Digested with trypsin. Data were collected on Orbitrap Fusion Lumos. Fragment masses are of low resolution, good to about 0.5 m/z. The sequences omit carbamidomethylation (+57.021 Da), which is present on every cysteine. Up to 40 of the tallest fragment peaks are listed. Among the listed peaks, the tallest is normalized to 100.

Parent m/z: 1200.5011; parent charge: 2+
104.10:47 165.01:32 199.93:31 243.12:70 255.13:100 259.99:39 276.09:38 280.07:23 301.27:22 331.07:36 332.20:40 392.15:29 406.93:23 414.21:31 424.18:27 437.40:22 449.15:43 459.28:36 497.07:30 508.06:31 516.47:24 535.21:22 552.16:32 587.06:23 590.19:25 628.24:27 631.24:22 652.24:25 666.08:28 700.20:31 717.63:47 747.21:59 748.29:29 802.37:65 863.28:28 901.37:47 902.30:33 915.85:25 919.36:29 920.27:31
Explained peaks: 255.13 [y2] | 392.15 [y3] | 449.15 [y4] | 747.21 [y8] | 919.36 [y10] | 259.99 [b2] | 331.07 [b3] | 459.28 [b4] | 590.19 [b5] | 700.20 [b6-H2O] | 748.29 [y8 M+1]
Best hit: MQAQMQMQM(ox)QGGDGDGGALGHHV (0.50); else MQAQMQM(ox)QMQGGDGDGGALGHHV (0.40)
Observed mass: 2398.988 Da